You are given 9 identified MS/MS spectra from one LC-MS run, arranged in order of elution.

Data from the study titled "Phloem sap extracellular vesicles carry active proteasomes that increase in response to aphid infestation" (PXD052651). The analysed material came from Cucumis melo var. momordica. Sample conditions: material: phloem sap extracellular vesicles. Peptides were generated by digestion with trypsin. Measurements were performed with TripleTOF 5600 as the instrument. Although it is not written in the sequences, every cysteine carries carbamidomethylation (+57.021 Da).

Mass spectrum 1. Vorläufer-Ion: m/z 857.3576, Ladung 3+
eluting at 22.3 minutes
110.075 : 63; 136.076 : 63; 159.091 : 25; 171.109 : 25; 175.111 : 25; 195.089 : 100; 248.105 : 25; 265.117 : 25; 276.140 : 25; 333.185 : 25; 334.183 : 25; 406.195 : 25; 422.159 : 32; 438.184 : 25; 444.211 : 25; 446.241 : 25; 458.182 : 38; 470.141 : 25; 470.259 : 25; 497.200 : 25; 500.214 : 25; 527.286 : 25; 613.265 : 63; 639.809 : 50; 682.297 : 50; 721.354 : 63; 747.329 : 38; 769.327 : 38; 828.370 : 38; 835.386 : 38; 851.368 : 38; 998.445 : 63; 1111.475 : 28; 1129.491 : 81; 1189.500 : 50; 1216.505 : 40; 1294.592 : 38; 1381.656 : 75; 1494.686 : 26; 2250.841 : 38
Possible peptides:
- HGCDSTKEYEFSMYNHGGHWK (fairly high, 90%)
Marked peaks:
110.075 : 63 ?; 136.076 : 63 Imm-Y; 159.091 : 25 Imm-W; 171.109 : 25 ?; 175.111 : 25 ?; 195.089 : 100 b(2); 248.105 : 25 ?; 265.117 : 25 ?; 276.140 : 25 ?; 333.185 : 25 y(2); 334.183 : 25 ?; 406.195 : 25 ?; 422.159 : 32 ?; 438.184 : 25 internal GGHW; 444.211 : 25 ?; 446.241 : 25 ?; 458.182 : 38 b(8)++; 470.141 : 25 b(4); 470.259 : 25 y(3); 497.200 : 25 ?; 500.214 : 25 ?; 527.286 : 25 ?; 613.265 : 63 ?; 639.809 : 50 ?; 682.297 : 50 y(11)++; 721.354 : 63 y(6); 747.329 : 38 ?; 769.327 : 38 ?; 828.370 : 38 y(13)++; 835.386 : 38 y(7); 851.368 : 38 precursor-H2O+++; 998.445 : 63 y(8); 1111.475 : 28 ?; 1129.491 : 81 y(9); 1189.500 : 50 ?; 1216.505 : 40 y(10); 1294.592 : 38 ?; 1381.656 : 75 ?; 1494.686 : 26 ?; 2250.841 : 38 ?

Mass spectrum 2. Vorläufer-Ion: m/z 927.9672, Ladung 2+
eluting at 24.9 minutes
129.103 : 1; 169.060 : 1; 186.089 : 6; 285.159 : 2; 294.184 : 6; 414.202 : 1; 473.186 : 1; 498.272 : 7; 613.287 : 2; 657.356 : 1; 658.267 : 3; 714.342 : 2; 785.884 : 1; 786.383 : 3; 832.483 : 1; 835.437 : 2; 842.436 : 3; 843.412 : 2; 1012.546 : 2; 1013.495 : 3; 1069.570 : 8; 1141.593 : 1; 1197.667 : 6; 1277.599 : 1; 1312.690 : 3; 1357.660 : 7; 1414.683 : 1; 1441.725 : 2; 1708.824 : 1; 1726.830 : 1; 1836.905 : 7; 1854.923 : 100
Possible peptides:
- GQVEEDKGGIKTDGFFK (high, 99%)
Marked peaks:
129.103 : 1 y(1)-H2O; 169.060 : 1 b(2)-NH3; 186.089 : 6 b(2); 285.159 : 2 b(3); 294.184 : 6 y(2); 414.202 : 1 b(4); 473.186 : 1 internal VEED; 498.272 : 7 y(4); 613.287 : 2 y(5); 657.356 : 1 ?; 658.267 : 3 b(6); 714.342 : 2 y(6); 785.884 : 1 y(14)++; 786.383 : 3 ?; 832.483 : 1 ?; 835.437 : 2 y(15)++; 842.436 : 3 y(7); 843.412 : 2 ?; 1012.546 : 2 y(9); 1013.495 : 3 b(10); 1069.570 : 8 y(10); 1141.593 : 1 b(11); 1197.667 : 6 y(11); 1277.599 : 1 ?; 1312.690 : 3 y(12); 1357.660 : 7 b(13); 1414.683 : 1 b(14); 1441.725 : 2 y(13); 1708.824 : 1 b(16); 1726.830 : 1 ?; 1836.905 : 7 ?; 1854.923 : 100 precursor

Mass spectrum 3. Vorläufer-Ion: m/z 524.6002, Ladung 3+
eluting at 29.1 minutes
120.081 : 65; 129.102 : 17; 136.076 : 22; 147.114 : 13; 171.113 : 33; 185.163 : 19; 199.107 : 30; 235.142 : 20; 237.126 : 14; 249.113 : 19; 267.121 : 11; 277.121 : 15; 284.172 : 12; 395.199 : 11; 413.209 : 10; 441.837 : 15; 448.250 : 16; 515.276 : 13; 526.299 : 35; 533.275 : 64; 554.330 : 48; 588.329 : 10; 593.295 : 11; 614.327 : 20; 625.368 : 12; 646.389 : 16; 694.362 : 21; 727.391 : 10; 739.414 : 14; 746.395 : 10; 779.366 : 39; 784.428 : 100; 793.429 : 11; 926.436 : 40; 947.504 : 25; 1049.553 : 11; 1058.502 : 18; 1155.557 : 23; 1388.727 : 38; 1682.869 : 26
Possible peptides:
- VHVQEEGFIPAMSK (fairly high, 90%)
Marked peaks:
120.081 : 65 Imm-F; 129.102 : 17 y(1)-H2O; 136.076 : 22 ?; 147.114 : 13 y(1); 171.113 : 33 ?; 185.163 : 19 ?; 199.107 : 30 ?; 235.142 : 20 ?; 237.126 : 14 ?; 249.113 : 19 ?; 267.121 : 11 ?; 277.121 : 15 ?; 284.172 : 12 ?; 395.199 : 11 ?; 413.209 : 10 ?; 441.837 : 15 ?; 448.250 : 16 ?; 515.276 : 13 ?; 526.299 : 35 ?; 533.275 : 64 y(5); 554.330 : 48 ?; 588.329 : 10 ?; 593.295 : 11 b(5); 614.327 : 20 ?; 625.368 : 12 ?; 646.389 : 16 ?; 694.362 : 21 ?; 727.391 : 10 ?; 739.414 : 14 ?; 746.395 : 10 ?; 779.366 : 39 b(7); 784.428 : 100 ?; 793.429 : 11 y(7); 926.436 : 40 b(8); 947.504 : 25 ?; 1049.553 : 11 ?; 1058.502 : 18 ?; 1155.557 : 23 ?; 1388.727 : 38 ?; 1682.869 : 26 ?

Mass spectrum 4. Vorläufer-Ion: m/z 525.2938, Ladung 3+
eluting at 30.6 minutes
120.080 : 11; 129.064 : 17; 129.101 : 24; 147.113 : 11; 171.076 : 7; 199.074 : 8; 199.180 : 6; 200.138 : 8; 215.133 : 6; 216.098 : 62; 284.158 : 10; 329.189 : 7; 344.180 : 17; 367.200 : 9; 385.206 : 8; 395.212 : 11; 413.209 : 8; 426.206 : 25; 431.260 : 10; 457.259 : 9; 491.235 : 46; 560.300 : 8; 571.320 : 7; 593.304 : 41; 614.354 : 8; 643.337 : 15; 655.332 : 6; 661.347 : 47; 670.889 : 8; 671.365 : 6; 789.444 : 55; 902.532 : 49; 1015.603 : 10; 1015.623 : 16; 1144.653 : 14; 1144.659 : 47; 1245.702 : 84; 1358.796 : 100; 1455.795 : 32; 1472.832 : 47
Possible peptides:
- TNLTELIKTENGIK (fairly high, 90%)
Marked peaks:
120.080 : 11 ?; 129.064 : 17 ?; 129.101 : 24 y(1)-H2O; 147.113 : 11 y(1); 171.076 : 7 ?; 199.074 : 8 b(2)-NH3; 199.180 : 6 ?; 200.138 : 8 ?; 215.133 : 6 ?; 216.098 : 62 b(2); 284.158 : 10 ?; 329.189 : 7 ?; 344.180 : 17 internal LTE; 367.200 : 9 ?; 385.206 : 8 ?; 395.212 : 11 ?; 413.209 : 8 b(4)-NH3; 426.206 : 25 ?; 431.260 : 10 y(4); 457.259 : 9 ?; 491.235 : 46 ?; 560.300 : 8 y(5); 571.320 : 7 ?; 593.304 : 41 ?; 614.354 : 8 y(11)-H2O++; 643.337 : 15 y(6)-H2O; 655.332 : 6 b(6)-NH3; 661.347 : 47 y(6); 670.889 : 8 y(12)-H2O++; 671.365 : 6 ?; 789.444 : 55 y(7); 902.532 : 49 y(8); 1015.603 : 10 ?; 1015.623 : 16 y(9); 1144.653 : 14 ?; 1144.659 : 47 y(10); 1245.702 : 84 y(11); 1358.796 : 100 y(12); 1455.795 : 32 y(13)-NH3; 1472.832 : 47 y(13)

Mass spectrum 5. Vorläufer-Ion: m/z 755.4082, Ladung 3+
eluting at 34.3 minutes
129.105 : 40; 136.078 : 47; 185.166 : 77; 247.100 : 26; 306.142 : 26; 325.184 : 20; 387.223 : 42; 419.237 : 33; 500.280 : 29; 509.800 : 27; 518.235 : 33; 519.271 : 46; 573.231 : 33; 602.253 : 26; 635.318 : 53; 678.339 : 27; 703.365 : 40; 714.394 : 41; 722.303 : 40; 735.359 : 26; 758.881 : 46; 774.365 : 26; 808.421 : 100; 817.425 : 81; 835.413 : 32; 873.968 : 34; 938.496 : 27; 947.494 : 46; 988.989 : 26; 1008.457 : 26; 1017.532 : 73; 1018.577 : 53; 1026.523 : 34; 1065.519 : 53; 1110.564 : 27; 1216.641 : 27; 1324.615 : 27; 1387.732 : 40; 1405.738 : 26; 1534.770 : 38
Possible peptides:
- VLGTFIVEGGGTDVRDTLLSSK (fairly high, 90%)
Marked peaks:
129.105 : 40 ?; 136.078 : 47 ?; 185.166 : 77 a(2); 247.100 : 26 ?; 306.142 : 26 internal GTF; 325.184 : 20 ?; 387.223 : 42 ?; 419.237 : 33 ?; 500.280 : 29 b(5)-H2O; 509.800 : 27 y(9)++; 518.235 : 33 ?; 519.271 : 46 ?; 573.231 : 33 ?; 602.253 : 26 ?; 635.318 : 53 ?; 678.339 : 27 ?; 703.365 : 40 y(14)++; 714.394 : 41 ?; 722.303 : 40 ?; 735.359 : 26 ?; 758.881 : 46 y(15)-H2O++; 774.365 : 26 ?; 808.421 : 100 y(16)-H2O++; 817.425 : 81 y(16)++; 835.413 : 32 ?; 873.968 : 34 y(17)++; 938.496 : 27 y(18)-H2O++; 947.494 : 46 y(18)++; 988.989 : 26 ?; 1008.457 : 26 ?; 1017.532 : 73 y(20)-H2O++; 1018.577 : 53 y(9); 1026.523 : 34 y(20)++; 1065.519 : 53 ?; 1110.564 : 27 ?; 1216.641 : 27 y(11)-H2O; 1324.615 : 27 ?; 1387.732 : 40 y(14)-H2O; 1405.738 : 26 y(14); 1534.770 : 38 y(15)

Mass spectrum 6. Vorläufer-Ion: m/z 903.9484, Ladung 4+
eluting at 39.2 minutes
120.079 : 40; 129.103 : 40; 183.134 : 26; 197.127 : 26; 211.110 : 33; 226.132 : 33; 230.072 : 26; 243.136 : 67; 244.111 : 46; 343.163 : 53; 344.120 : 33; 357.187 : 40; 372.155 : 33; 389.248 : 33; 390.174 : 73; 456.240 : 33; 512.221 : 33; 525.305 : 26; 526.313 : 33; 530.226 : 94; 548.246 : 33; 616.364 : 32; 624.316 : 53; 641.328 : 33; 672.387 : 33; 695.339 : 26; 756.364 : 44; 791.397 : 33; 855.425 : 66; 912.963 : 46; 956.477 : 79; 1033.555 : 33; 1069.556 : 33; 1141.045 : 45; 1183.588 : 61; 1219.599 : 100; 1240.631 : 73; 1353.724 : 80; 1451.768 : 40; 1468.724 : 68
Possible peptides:
- SIMSAFKPIEDINDNLEVQDLGNLTVDDHNKK (fairly high, 90%)
Marked peaks:
120.079 : 40 Imm-F; 129.103 : 40 y(1)-H2O; 183.134 : 26 ?; 197.127 : 26 ?; 211.110 : 33 ?; 226.132 : 33 ?; 230.072 : 26 ?; 243.136 : 67 ?; 244.111 : 46 ?; 343.163 : 53 ?; 344.120 : 33 internal NDN; 357.187 : 40 y(9)+++; 372.155 : 33 ?; 389.248 : 33 y(3); 390.174 : 73 ?; 456.240 : 33 internal NLEV; 512.221 : 33 ?; 525.305 : 26 ?; 526.313 : 33 y(4); 530.226 : 94 ?; 548.246 : 33 ?; 616.364 : 32 ?; 624.316 : 53 y(5)-NH3; 641.328 : 33 y(5); 672.387 : 33 ?; 695.339 : 26 ?; 756.364 : 44 y(6); 791.397 : 33 ?; 855.425 : 66 y(7); 912.963 : 46 y(16)++; 956.477 : 79 y(8); 1033.555 : 33 ?; 1069.556 : 33 y(9); 1141.045 : 45 y(20)++; 1183.588 : 61 y(10); 1219.599 : 100 b(11); 1240.631 : 73 y(11); 1353.724 : 80 y(12); 1451.768 : 40 ?; 1468.724 : 68 y(13)

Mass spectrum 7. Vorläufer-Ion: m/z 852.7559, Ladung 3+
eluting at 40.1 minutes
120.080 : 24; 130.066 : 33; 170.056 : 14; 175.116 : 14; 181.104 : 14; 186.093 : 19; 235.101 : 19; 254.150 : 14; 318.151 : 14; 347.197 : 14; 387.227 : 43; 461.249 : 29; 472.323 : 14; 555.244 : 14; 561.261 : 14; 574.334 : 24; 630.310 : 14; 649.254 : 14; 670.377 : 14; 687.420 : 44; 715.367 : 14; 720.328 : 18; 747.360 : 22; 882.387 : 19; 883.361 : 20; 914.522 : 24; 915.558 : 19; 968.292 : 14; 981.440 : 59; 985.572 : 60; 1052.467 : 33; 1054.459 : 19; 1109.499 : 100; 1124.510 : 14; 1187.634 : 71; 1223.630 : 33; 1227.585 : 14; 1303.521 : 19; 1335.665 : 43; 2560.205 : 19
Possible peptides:
- LDDHVACAVAGIM[+15.9949]SDANILINTAR (fairly high, 90%)
Marked peaks:
120.080 : 24 ?; 130.066 : 33 ?; 170.056 : 14 ?; 175.116 : 14 y(1); 181.104 : 14 ?; 186.093 : 19 ?; 235.101 : 19 ?; 254.150 : 14 ?; 318.151 : 14 ?; 347.197 : 14 y(3); 387.227 : 43 ?; 461.249 : 29 y(4); 472.323 : 14 ?; 555.244 : 14 b(11)++; 561.261 : 14 ?; 574.334 : 24 y(5); 630.310 : 14 ?; 649.254 : 14 ?; 670.377 : 14 y(6)-NH3; 687.420 : 44 y(6); 715.367 : 14 y(13)-H2O++; 720.328 : 18 ?; 747.360 : 22 ?; 882.387 : 19 b(8); 883.361 : 20 ?; 914.522 : 24 y(8); 915.558 : 19 ?; 968.292 : 14 ?; 981.440 : 59 b(9); 985.572 : 60 y(9); 1052.467 : 33 b(10); 1054.459 : 19 ?; 1109.499 : 100 b(11); 1124.510 : 14 ?; 1187.634 : 71 y(11); 1223.630 : 33 ?; 1227.585 : 14 ?; 1303.521 : 19 ?; 1335.665 : 43 ?; 2560.205 : 19 ?

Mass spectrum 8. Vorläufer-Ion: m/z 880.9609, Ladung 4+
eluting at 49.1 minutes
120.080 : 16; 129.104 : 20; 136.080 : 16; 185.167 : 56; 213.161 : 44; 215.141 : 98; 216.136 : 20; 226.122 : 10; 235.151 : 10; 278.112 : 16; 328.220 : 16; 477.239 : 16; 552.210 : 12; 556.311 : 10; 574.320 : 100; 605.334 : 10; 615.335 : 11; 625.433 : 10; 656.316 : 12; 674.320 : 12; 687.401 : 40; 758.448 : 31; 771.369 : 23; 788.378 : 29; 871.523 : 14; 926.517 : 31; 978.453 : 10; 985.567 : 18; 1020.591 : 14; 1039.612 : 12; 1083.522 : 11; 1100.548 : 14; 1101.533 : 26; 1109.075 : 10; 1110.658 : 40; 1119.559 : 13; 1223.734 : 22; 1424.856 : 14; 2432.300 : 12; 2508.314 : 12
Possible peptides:
- SKSEIENPQSPFLTLDM[+15.9949]VDKFLNLALPVGSSK (fairly high, 90%)
Marked peaks:
120.080 : 16 Imm-F; 129.104 : 20 y(1)-H2O; 136.080 : 16 ?; 185.167 : 56 ?; 213.161 : 44 ?; 215.141 : 98 ?; 216.136 : 20 b(2); 226.122 : 10 ?; 235.151 : 10 ?; 278.112 : 16 ?; 328.220 : 16 internal LTL; 477.239 : 16 ?; 552.210 : 12 ?; 556.311 : 10 y(6)-H2O; 574.320 : 100 y(6); 605.334 : 10 ?; 615.335 : 11 ?; 625.433 : 10 ?; 656.316 : 12 b(6)-H2O; 674.320 : 12 ?; 687.401 : 40 y(7); 758.448 : 31 y(8); 771.369 : 23 b(14)-NH3++; 788.378 : 29 b(7); 871.523 : 14 y(9); 926.517 : 31 ?; 978.453 : 10 ?; 985.567 : 18 y(10); 1020.591 : 14 ?; 1039.612 : 12 ?; 1083.522 : 11 ?; 1100.548 : 14 ?; 1101.533 : 26 ?; 1109.075 : 10 ?; 1110.658 : 40 ?; 1119.559 : 13 ?; 1223.734 : 22 ?; 1424.856 : 14 ?; 2432.300 : 12 ?; 2508.314 : 12 y(23)

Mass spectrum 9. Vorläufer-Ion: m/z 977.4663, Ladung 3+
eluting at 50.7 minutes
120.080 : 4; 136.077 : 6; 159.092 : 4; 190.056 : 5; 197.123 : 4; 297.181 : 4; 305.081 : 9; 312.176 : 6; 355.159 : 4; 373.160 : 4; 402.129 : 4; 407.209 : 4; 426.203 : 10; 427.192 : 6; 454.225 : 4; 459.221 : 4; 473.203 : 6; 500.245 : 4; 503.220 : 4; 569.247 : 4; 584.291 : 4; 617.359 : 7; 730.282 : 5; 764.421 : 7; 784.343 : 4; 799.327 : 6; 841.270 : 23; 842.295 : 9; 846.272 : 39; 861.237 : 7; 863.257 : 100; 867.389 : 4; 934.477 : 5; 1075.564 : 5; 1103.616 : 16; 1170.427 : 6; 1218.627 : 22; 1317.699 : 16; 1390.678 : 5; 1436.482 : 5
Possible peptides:
- [+42.0106]-M[+15.9949]DPVNDWGNTPLNTVDPEIFDLIEK (fairly high, 90%)
Marked peaks:
120.080 : 4 Imm-F; 136.077 : 6 ?; 159.092 : 4 Imm-W; 190.056 : 5 b(1); 197.123 : 4 ?; 297.181 : 4 ?; 305.081 : 9 b(2); 312.176 : 6 ?; 355.159 : 4 ?; 373.160 : 4 ?; 402.129 : 4 b(3); 407.209 : 4 ?; 426.203 : 10 internal DPVN; 427.192 : 6 ?; 454.225 : 4 ?; 459.221 : 4 ?; 473.203 : 6 ?; 500.245 : 4 ?; 503.220 : 4 ?; 569.247 : 4 ?; 584.291 : 4 ?; 617.359 : 7 y(5); 730.282 : 5 b(6); 764.421 : 7 y(6); 784.343 : 4 ?; 799.327 : 6 ?; 841.270 : 23 ?; 842.295 : 9 ?; 846.272 : 39 ?; 861.237 : 7 ?; 863.257 : 100 ?; 867.389 : 4 ?; 934.477 : 5 ?; 1075.564 : 5 ?; 1103.616 : 16 y(9); 1170.427 : 6 ?; 1218.627 : 22 y(10); 1317.699 : 16 y(11); 1390.678 : 5 ?; 1436.482 : 5 ?